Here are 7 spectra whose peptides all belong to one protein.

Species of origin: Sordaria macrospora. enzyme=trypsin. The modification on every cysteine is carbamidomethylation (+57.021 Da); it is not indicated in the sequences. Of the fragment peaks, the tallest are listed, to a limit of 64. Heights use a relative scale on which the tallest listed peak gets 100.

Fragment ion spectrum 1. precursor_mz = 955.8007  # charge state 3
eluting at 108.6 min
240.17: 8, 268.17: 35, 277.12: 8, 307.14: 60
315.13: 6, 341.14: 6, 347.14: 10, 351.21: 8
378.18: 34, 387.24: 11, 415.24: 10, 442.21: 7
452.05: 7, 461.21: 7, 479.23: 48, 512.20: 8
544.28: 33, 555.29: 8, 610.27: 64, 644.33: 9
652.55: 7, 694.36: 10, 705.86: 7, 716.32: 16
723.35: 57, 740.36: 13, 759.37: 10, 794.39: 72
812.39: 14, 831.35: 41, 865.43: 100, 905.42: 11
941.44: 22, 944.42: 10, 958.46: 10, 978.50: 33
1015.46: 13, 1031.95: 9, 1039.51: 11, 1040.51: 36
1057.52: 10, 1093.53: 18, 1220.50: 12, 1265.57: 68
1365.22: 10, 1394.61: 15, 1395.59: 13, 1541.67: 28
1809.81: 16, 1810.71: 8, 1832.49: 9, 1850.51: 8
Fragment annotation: 268.17 (internal PGL), 277.12 (internal FE), 307.14 (y(2)), 347.14 (b(3)), 378.18 (y(3)), 442.21 (b(4)-H2O), 461.21 (y(4)-H2O), 479.23 (y(4)), 544.28 (internal PGLFE), 555.29 (b(5)-H2O), 610.27 (y(5)), 644.33 (b(6)), 723.35 (y(6)), 740.36 (b(7)-H2O), 794.39 (y(7)), 812.39 (b(8)-NH3), 865.43 (y(8)), 941.44 (b(9)-NH3), 958.46 (b(9)), 978.50 (y(9)), 1039.51 (b(10)-H2O), 1040.51 (b(10)-NH3), 1057.52 (b(10)), 1093.53 (y(10)), 1265.57 (y(12)), 1394.61 (y(13)), 1541.67 (y(14))
Interpretation: MNTLLANAEVPGLFEGDDLAALMTACK (prob. 99%)

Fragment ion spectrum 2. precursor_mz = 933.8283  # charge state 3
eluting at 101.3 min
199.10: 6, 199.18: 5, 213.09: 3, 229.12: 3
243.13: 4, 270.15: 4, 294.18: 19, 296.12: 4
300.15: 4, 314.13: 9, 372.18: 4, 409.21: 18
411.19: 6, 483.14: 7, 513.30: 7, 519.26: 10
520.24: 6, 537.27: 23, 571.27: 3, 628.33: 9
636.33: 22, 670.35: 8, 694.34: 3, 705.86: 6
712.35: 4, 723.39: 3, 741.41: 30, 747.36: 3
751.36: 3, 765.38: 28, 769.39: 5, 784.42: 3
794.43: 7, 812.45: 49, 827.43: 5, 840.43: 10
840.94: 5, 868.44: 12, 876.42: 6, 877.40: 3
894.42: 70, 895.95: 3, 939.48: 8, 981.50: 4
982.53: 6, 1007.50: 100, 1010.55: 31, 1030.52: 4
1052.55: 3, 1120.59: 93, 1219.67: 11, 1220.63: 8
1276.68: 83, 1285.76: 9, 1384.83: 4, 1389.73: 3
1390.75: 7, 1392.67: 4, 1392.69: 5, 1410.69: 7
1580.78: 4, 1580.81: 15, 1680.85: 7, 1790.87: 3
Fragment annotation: 213.09 (internal PD), 229.12 (internal LD), 243.13 (internal LE), 270.15 (internal APT), 294.18 (y(2)), 296.12 (internal TPD-H2O), 300.15 (internal ALD), 314.13 (internal TPD), 372.18 (internal LEE), 409.21 (y(3)), 411.19 (internal PTPD), 513.30 (b(5)), 519.26 (y(4)-H2O), 520.24 (y(4)-NH3), 537.27 (y(4)), 571.27 (internal PDTSLG), 628.33 (b(6)), 636.33 (y(5)), 705.86 (b(14)^2), 741.41 (b(7)), 747.36 (y(6)-H2O), 765.38 (y(6)), 794.43 (b(8)-H2O), 812.45 (b(8)), 876.42 (y(7)-H2O), 877.40 (y(7)-NH3), 894.42 (y(7)), 1007.50 (y(8)), 1010.55 (b(10)), 1120.59 (y(9)), 1276.68 (y(11)), 1392.69 (b(14)-H2O), 1410.69 (b(14)), 1580.81 (b(16))
Interpretation: AKEALDLAPTPDTSLGVILEEVQDFK (prob. 99%)

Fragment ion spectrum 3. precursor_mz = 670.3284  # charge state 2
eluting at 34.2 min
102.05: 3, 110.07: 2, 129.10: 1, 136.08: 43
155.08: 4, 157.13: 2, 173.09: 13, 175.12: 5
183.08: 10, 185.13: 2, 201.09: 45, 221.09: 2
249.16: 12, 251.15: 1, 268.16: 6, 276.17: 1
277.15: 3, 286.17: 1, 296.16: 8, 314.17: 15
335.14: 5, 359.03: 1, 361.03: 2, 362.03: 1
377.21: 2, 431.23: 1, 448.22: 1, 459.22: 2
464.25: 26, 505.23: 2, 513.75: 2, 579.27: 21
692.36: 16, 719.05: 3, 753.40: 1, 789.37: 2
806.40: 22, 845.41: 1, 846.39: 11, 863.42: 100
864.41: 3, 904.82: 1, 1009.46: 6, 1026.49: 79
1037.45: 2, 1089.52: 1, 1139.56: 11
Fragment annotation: 102.05 (a(1)), 136.08 (imm(Y)), 157.13 (internal AL-CO), 173.09 (a(2)), 175.12 (y(1)), 183.08 (b(2)-H2O), 185.13 (internal AL), 201.09 (b(2)), 221.09 (internal YG), 249.16 (internal LY-CO), 276.17 (y(2)), 277.15 (internal LY), 286.17 (a(3)), 296.16 (b(3)-H2O), 314.17 (b(3)), 335.14 (internal YGN), 377.21 (y(3)), 448.22 (internal LYGN), 459.22 (b(4)-H2O), 464.25 (y(4)), 505.23 (y(9)-NH3^2), 513.75 (y(9)^2), 579.27 (y(5)), 692.36 (y(6)), 789.37 (y(7)-NH3), 806.40 (y(7)), 845.41 (y(8)-H2O), 846.39 (y(8)-NH3), 863.42 (y(8)), 1009.46 (y(9)-NH3), 1026.49 (y(9)), 1139.56 (y(10))
Interpretation: EALYGNLDSTTR (prob. 99%)

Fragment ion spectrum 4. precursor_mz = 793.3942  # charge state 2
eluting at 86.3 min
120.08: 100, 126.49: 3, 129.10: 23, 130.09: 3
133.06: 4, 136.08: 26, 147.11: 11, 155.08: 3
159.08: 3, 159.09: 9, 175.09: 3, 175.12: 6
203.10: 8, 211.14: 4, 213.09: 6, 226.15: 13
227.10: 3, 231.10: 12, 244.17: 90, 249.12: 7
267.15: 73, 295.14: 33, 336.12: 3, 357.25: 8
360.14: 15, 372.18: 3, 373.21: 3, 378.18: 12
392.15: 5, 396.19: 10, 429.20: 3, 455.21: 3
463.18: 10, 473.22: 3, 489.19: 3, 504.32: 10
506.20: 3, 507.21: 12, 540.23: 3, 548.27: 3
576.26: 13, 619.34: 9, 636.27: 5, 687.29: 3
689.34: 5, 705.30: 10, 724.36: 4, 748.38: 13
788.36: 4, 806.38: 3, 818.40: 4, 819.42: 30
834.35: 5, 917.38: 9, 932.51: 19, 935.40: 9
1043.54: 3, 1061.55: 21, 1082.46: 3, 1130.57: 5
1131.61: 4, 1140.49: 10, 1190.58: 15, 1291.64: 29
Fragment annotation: 120.08 (imm(F)), 129.10 (y(1)-H2O), 130.09 (y(1)-NH3), 147.11 (y(1)), 203.10 (internal TE-CO), 211.14 (internal IP), 213.09 (internal TE-H2O), 226.15 (y(2)-H2O), 231.10 (internal TE), 244.17 (y(2)), 249.12 (internal FT), 267.15 (a(2)), 295.14 (b(2)), 357.25 (y(3)), 360.14 (internal TEE), 372.18 (internal EEL), 378.18 (b(3)-H2O), 396.19 (b(3)), 429.20 (internal LAED), 463.18 (internal AEDF), 473.22 (internal TEEL), 504.32 (y(4)), 507.21 (b(4)-H2O), 619.34 (y(5)), 636.27 (b(5)-H2O), 748.38 (y(6)), 819.42 (y(7)), 932.51 (y(8)), 1043.54 (y(9)-H2O), 1061.55 (y(9)), 1082.46 (b(9)), 1190.58 (y(10)), 1291.64 (y(11))
Interpretation: FFTEELAEDFIPK (prob. 99%)

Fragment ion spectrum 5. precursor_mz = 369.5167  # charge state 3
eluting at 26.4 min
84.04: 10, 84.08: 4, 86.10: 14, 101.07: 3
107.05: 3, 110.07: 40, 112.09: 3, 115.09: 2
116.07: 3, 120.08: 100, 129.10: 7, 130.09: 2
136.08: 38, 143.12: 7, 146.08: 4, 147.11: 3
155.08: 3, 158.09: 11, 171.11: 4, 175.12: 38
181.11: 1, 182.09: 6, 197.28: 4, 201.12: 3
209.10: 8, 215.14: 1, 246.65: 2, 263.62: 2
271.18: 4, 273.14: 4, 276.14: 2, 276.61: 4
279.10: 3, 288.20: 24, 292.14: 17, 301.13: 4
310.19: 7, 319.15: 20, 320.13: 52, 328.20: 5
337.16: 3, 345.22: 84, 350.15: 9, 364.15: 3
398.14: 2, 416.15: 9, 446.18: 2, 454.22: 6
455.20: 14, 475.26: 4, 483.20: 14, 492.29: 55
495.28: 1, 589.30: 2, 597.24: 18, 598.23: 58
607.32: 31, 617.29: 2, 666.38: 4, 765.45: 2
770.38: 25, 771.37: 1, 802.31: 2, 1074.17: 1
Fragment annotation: 84.04 (imm(Q-NH3)), 86.10 (imm(L/I)), 101.07 (a(1)), 110.07 (imm(H)), 112.09 (imm(R-NH3)), 120.08 (imm(F)), 136.08 (imm(Y)), 143.12 (internal GL-CO), 158.09 (y(1)-NH3), 171.11 (internal GL), 175.12 (y(1)), 181.11 (internal AH-CO), 182.09 (b(2)-H2O), 209.10 (internal AH), 246.65 (y(4)^2), 271.18 (y(2)-NH3), 273.14 (internal HY-CO), 279.10 (internal YD), 288.20 (y(2)), 301.13 (internal HY), 319.15 (b(3)-H2O), 320.13 (b(3)-NH3), 328.20 (y(3)-NH3), 337.16 (b(3)), 345.22 (y(3)), 416.15 (internal HYD), 454.22 (y(7)^2), 475.26 (y(4)-NH3), 483.20 (b(4)-NH3), 492.29 (y(4)), 589.30 (y(5)-H2O), 597.24 (b(5)-H2O), 598.23 (b(5)-NH3), 607.32 (y(5)), 770.38 (y(6)), 802.31 (b(7)-NH3)
Interpretation: QAHYDFGLR (prob. 99%)

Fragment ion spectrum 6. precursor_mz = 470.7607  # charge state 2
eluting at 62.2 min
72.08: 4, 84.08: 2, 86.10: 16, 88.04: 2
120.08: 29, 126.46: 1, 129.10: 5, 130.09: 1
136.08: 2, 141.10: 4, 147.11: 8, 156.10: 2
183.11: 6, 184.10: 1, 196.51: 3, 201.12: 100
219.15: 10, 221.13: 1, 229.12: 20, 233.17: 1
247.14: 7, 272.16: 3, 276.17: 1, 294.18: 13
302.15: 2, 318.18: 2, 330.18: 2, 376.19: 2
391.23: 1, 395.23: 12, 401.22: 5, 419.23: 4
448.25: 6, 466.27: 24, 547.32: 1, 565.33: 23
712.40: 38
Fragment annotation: 72.08 (imm(V)), 84.08 (imm(K-NH3)), 86.10 (imm(L/I)), 88.04 (a(1)), 120.08 (imm(F)), 129.10 (y(1)-H2O), 130.09 (y(1)-NH3), 147.11 (y(1)), 201.12 (a(2)), 219.15 (internal FV-CO), 229.12 (b(2)), 247.14 (internal FV), 272.16 (internal VAT), 276.17 (y(2)-H2O), 294.18 (y(2)), 318.18 (internal FVA), 376.19 (b(3)), 395.23 (y(3)), 419.23 (internal FVAT), 448.25 (y(4)-H2O), 466.27 (y(4)), 547.32 (y(5)-H2O), 565.33 (y(5)), 712.40 (y(6))
Interpretation: DLFVATFK (prob. 99%)

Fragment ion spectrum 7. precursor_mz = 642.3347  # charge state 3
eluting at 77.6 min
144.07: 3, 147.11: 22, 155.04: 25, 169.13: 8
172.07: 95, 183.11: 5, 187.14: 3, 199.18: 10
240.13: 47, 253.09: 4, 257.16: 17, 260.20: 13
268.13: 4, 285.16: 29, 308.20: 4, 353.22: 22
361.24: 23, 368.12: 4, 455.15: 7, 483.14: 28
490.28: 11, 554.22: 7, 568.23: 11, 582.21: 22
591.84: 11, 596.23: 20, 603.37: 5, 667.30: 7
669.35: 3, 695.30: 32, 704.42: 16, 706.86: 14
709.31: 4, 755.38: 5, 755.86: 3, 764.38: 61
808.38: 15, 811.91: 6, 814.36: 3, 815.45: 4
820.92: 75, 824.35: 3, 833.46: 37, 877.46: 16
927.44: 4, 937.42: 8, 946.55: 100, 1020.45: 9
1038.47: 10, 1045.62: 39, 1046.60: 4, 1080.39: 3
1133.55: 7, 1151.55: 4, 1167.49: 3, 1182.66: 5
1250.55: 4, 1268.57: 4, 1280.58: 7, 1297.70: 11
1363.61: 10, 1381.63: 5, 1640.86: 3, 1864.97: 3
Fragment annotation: 144.07 (a(2)), 147.11 (y(1)), 155.04 (b(2)-NH3), 172.07 (b(2)), 253.09 (internal DH), 257.16 (a(3)), 260.20 (y(2)), 268.13 (b(3)-NH3), 285.16 (b(3)), 361.24 (y(3)), 368.12 (internal DDH), 483.14 (internal DDDH), 490.28 (y(4)), 591.84 (y(10)^2), 603.37 (y(5)), 704.42 (y(6)), 706.86 (y(12)^2), 755.38 (y(13)-H2O^2), 755.86 (y(13)-NH3^2), 764.38 (y(13)^2), 811.91 (y(14)-H2O^2), 815.45 (y(7)-H2O), 820.92 (y(14)^2), 833.46 (y(7)), 877.46 (y(15)^2), 946.55 (y(8)), 1045.62 (y(9)), 1182.66 (y(10)), 1297.70 (y(11)), 1640.86 (y(14))
Interpretation: GNILDDDHVIETLETLK (prob. 99%)

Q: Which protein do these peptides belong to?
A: Dynein heavy chain, cytoplasmic (SMACR_00761, A0A8S9A2I0).